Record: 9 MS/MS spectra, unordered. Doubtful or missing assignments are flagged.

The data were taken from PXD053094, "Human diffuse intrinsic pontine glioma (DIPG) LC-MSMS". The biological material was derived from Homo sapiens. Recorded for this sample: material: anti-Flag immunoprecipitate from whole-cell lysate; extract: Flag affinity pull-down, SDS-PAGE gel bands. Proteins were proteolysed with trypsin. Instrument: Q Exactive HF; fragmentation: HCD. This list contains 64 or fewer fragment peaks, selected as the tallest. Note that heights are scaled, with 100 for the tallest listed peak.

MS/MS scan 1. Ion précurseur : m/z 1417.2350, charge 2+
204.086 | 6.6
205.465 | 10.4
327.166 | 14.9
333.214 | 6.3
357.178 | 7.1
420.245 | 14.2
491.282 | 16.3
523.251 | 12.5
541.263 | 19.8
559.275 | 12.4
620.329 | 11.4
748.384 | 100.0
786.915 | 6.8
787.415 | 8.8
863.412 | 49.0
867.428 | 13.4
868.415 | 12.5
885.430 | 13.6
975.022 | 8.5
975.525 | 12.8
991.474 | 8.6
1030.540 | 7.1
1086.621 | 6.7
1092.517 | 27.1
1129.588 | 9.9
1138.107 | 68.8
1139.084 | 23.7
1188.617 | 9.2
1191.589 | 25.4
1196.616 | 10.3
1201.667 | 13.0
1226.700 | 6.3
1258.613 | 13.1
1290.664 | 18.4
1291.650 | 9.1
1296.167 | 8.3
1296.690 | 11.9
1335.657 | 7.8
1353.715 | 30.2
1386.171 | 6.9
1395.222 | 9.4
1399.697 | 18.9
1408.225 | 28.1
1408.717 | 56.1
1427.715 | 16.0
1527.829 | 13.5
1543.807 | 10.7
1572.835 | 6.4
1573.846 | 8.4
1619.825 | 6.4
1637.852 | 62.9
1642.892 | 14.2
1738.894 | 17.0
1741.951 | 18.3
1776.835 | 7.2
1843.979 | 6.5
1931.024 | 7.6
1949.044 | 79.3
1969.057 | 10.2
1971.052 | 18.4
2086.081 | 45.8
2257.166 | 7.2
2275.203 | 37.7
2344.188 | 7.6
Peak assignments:
333.214 y3 +SVK
420.245 y4 +S
491.282 y5 +A
620.329 y6 +E
748.384 y8 +GA
863.412 y9 +N[+0.9840]
991.474 y10 +Q
1092.517 y11 +T
1191.589 y12 +V
1290.664 y13 +V
1427.715 y14 +H
1637.852 y16 +PL
1738.894 y17 +T
1949.044 y19 +PL
975.022 y19++
2275.203 y22 +PTQ
1138.107 y22++
1188.617 y23++ +T
1296.167 y25++ +NT
357.178 b3 +LEN
559.275 b5 +TT
885.430 b8 +PTQ
1196.616 b11 +PLT
1543.807 b14 +PLH
1642.892 b15 +V
1741.951 b16 +V
1971.052 b18 +TQ
2086.081 b19 +N[+0.9840]
1619.825 y16-H2O
1931.024 y19-H2O
1030.540 y20-NH3++
2257.166 y22-H2O
1129.588 y22-NH3++
541.263 b5-H2O
867.428 b8-H2O
868.415 b8-NH3
1335.657 b26-NH3++
1408.225 parent-H2O++
1408.717 parent-NH3++
327.166 internal-PTQ
975.525 y19++ iso1
Sequence: LENTTPTQPLTPLHVVTQN[+0.9840]GAEASSVK
Probability correct: 0.99
Other possibilities: none close
Modifications: deamidation on N19; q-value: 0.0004; Residues whose order the peaks leave open: L1-E2, P6-Q8, P9-L10, P12-L13, G20-A21, S25-K27

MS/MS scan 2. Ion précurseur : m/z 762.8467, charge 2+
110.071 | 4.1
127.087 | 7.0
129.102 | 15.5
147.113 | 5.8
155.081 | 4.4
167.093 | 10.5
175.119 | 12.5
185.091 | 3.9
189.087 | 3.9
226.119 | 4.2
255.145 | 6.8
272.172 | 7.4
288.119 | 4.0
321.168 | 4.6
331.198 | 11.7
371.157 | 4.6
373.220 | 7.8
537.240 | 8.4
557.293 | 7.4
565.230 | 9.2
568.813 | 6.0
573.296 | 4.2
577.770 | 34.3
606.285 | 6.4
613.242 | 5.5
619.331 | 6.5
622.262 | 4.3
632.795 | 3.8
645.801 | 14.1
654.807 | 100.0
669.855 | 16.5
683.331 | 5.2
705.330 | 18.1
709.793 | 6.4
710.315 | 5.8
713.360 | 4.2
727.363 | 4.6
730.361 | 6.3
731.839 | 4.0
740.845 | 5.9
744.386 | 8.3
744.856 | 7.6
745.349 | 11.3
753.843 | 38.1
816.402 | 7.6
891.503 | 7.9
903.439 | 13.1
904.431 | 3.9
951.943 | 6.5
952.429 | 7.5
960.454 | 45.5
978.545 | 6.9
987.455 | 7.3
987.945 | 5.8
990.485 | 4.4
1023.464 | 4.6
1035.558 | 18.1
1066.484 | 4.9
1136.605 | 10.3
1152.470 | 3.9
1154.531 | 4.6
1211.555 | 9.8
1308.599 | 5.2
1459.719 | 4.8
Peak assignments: -
Sequence: not identified

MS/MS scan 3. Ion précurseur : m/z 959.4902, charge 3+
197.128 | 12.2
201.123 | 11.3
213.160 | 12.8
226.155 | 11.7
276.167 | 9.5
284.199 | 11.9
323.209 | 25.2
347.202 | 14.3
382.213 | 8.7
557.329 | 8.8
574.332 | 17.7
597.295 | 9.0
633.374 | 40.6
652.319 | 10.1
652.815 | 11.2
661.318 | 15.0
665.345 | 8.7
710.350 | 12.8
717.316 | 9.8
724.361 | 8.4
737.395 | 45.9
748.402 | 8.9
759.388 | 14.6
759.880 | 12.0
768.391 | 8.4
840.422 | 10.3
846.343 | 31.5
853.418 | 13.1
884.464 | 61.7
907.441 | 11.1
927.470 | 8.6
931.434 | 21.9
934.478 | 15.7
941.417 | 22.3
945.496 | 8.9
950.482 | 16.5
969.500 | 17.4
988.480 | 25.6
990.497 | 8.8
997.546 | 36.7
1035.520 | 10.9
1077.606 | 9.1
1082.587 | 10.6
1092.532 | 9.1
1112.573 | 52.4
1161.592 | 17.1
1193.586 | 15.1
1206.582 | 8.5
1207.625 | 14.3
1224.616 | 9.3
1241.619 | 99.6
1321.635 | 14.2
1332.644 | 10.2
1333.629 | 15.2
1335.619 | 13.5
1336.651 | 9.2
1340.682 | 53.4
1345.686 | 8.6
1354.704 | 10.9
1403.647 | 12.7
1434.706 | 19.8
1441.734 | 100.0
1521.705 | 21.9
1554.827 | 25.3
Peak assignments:
276.167 y2 +TR
347.202 y3 +A
574.332 y5 +NI
737.395 y6 +Y
884.464 y7 +F
997.546 y8 +L
1112.573 y9 +D
1241.619 y10 +E
1340.682 y11 +V
1441.734 y12 +T
1554.827 y13 +I
665.345 b6
907.441 b9 +AGN
1035.520 b10 +Q
1092.532 b11 +G
1193.586 b12 +T
597.295 b12++
1321.635 b13 +Q
661.318 b13++
1434.706 b14 +I
768.391 b15++ +T
1345.686 y24-NH3++
652.319 b13-H2O++
652.815 b13-NH3++
759.388 b15-H2O++
759.880 b15-NH3++
931.434 b18-NH3++
201.123 internal-TV
226.155 internal-PK
323.209 internal-PPK
Sequence: APPKPC[+71.0371]AGNQGTQITVEDLFYNIATR selected as M+1
Probability correct: 0.99
Other possibilities: none close
Modifications: propionamide on C6; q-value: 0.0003; Residues whose order the peaks leave open: A1-C6, A7-N9, N22-I23, T25-R26

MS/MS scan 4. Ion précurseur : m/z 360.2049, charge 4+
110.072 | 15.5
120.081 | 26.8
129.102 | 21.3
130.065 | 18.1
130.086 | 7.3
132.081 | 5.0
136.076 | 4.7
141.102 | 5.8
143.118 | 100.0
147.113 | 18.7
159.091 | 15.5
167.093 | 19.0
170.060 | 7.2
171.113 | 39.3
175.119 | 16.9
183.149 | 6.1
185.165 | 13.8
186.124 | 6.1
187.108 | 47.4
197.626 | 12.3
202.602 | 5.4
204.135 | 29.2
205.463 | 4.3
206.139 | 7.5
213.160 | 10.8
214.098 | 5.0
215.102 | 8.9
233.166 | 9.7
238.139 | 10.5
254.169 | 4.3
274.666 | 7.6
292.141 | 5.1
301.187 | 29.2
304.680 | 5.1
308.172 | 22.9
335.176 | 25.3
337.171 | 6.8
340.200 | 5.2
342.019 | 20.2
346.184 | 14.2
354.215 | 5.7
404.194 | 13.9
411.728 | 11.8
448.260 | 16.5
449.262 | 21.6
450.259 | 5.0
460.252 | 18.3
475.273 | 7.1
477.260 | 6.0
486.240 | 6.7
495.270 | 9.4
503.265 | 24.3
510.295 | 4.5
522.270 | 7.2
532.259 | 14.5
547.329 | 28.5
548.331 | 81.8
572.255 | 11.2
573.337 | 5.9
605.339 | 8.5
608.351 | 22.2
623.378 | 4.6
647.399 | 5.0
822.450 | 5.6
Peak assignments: -
Sequence: no peptide assigned

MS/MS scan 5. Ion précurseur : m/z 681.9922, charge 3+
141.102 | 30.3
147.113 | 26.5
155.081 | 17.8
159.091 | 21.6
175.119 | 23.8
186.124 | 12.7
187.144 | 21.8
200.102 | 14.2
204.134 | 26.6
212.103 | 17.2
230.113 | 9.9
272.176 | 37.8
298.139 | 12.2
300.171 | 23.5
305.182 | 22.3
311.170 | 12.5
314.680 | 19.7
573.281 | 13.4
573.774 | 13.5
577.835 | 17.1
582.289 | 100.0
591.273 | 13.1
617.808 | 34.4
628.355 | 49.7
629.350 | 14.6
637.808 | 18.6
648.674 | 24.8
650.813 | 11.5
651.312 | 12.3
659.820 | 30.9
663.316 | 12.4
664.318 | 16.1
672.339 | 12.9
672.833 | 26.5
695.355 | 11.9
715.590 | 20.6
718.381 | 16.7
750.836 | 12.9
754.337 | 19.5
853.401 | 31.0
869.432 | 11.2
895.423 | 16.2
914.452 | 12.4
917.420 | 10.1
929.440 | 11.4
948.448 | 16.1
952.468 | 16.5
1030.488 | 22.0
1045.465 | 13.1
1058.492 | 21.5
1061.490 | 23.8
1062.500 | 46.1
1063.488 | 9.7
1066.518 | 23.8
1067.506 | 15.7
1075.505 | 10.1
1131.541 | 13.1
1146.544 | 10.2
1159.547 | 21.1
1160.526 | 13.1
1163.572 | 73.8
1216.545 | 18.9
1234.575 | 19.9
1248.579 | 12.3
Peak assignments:
175.119 y1 +R
628.355 y5
314.680 y5++
917.420 y7 +C[+71.0371]D
1075.505 y9 +SA
300.171 b2 +WL
272.176 a2
159.091 Imm-W
Sequence: WLMLHTADSAC[+71.0371]DPNNKR selected as M+1
Probability correct: 0.70
Other possibilities: none close

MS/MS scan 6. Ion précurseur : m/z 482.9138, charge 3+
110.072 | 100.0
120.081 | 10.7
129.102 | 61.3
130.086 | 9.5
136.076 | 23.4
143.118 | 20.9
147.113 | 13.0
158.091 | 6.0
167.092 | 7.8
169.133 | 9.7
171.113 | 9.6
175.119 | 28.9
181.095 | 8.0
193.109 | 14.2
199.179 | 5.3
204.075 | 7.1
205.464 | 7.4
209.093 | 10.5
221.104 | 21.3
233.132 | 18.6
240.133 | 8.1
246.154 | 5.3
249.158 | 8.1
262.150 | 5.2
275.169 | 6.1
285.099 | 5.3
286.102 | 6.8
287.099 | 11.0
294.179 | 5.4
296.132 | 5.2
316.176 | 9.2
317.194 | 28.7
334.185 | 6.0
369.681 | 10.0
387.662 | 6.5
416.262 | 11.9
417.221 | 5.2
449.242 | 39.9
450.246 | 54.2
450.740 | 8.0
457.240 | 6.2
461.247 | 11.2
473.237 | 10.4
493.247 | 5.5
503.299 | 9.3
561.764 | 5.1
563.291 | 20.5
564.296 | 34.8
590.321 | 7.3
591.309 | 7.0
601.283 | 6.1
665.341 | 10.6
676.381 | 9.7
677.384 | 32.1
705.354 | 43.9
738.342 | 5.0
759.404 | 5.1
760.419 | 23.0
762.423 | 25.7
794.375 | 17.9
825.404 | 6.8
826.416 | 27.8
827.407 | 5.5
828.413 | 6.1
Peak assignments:
175.119 y1 +R
246.154 y2 +A
317.194 y3 +A
416.262 y4 +V
503.299 y5 +S
590.321 y6 +S
705.354 y7 +D
417.221 y8++ +K
563.291 y10++ +YE
209.093 b2 +[-18.0106]-EP
601.283 b11++
158.091 y1-NH3
473.237 y9-NH3++
181.095 a2
294.179 a3
136.076 Imm-Y
Sequence: [-18.0106]-EPLYEKDSSVAAR
Probability correct: 0.70
Other possibilities: none close

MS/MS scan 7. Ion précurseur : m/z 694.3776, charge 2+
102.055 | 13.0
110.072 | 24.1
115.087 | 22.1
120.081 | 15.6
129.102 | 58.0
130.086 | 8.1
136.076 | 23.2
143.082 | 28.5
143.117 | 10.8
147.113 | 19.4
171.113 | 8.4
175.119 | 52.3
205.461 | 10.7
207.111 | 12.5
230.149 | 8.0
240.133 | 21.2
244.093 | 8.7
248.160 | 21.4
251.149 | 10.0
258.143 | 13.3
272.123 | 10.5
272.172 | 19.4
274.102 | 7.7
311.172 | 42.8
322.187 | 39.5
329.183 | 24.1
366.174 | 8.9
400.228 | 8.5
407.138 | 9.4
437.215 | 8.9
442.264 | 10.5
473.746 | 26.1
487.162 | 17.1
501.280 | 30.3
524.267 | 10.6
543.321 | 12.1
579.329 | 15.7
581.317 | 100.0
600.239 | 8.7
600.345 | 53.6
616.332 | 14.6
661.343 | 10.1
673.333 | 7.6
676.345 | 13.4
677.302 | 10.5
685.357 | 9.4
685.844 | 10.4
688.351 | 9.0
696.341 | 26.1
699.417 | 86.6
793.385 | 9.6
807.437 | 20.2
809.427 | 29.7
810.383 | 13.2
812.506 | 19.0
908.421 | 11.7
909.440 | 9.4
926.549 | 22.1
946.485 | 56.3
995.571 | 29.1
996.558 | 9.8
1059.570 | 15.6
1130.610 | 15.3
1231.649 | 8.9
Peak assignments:
175.119 y1 +R
581.317 y5
696.341 y6 +D
809.427 y7 +I
946.485 y8 +H
473.746 y8++
1059.570 y9 +I
1130.610 y10 +A
1231.649 y11 +T
616.332 y11++
258.143 b2 +[+57.0215]-VT
329.183 b3 +A
442.264 b4 +I
579.329 b5 +H
807.437 b7 +ID
240.133 b2-H2O
311.172 b3-H2O
129.102 a1
230.149 a2
251.149 internal-IH
322.187 internal-AIH
110.072 Imm-H
Sequence: [+57.0215]-VTAIHIDPATHR
Probability correct: 0.80
Other possibilities: none close

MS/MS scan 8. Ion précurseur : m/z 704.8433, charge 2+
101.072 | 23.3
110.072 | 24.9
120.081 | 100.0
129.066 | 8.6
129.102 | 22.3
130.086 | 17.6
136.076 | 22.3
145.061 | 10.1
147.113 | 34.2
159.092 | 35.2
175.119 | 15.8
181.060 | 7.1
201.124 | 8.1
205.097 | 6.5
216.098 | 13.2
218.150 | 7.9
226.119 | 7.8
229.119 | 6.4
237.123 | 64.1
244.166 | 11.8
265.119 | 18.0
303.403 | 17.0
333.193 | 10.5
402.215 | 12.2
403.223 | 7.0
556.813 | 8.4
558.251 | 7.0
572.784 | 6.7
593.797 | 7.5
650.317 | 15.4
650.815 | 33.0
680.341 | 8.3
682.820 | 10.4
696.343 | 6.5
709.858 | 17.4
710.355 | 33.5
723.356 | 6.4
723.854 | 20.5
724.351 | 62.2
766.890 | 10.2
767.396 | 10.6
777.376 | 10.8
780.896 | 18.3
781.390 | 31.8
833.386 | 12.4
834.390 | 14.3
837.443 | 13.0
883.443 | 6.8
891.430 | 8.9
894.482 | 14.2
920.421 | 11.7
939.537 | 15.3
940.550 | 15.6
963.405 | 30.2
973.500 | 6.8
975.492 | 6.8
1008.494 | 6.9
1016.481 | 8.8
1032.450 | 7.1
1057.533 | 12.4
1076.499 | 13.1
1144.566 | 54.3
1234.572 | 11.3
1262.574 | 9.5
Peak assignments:
147.113 y1 +K
333.193 y2 +W
680.341 y5 +PD[+21.9819]L
781.390 y6 +T
894.482 y7 +L
1057.533 y8 +Y
1144.566 y9 +S
572.784 y9++
265.119 b2 +TY
963.405 b8
1076.499 b9 +L
1262.574 b10 +W
129.102 y1-H2O
130.086 y1-NH3
237.123 a2
1234.572 a10
136.076 Imm-Y
159.092 Imm-W
Sequence: TYSYLTPDLWK and a sodium ion in place of a proton (+21.982 Da), position not fixed by the fragments
Probability correct: 0.90
Other possibilities: none close

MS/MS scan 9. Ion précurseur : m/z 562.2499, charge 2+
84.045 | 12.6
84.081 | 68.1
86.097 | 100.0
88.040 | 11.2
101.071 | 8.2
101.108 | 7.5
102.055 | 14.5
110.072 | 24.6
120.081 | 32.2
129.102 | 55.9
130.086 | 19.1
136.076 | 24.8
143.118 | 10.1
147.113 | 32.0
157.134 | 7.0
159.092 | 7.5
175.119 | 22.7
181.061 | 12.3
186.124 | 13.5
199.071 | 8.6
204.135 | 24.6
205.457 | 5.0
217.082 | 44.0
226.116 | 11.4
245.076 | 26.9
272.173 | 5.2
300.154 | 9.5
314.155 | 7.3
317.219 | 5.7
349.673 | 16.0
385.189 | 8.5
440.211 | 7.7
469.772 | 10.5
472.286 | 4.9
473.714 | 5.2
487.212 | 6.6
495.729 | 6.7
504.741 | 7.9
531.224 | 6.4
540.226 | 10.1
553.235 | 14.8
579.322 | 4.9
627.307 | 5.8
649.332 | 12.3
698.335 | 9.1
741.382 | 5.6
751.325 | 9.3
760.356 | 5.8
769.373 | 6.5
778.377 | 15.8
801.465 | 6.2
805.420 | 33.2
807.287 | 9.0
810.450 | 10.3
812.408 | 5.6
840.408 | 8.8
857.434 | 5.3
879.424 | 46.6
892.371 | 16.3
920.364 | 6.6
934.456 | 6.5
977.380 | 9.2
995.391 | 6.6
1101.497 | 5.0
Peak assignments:
147.113 y1 +K
204.135 y2 +G
317.219 y3 +L
778.377 y6 +E[+21.9819]FY
879.424 y7 +T
440.211 y7++
504.741 y8++ +E
245.076 b2 +DE
807.287 b6
920.364 b7 +L
977.380 b8 +G
129.102 y1-H2O
130.086 y1-NH3
186.124 y2-H2O
760.356 y6-H2O
495.729 y8-H2O++
88.040 a1
217.082 a2
892.371 a7
84.045 Imm-E-H2O
84.081 Imm-K-NH3
86.097 Imm-L/I
101.108 Imm-K
102.055 Imm-E
120.081 Imm-F
136.076 Imm-Y
Sequence: DETEFYLGK with a sodium ion in place of a proton (+21.982 Da) (unlocalised)
Probability correct: 0.90
Other possibilities: none close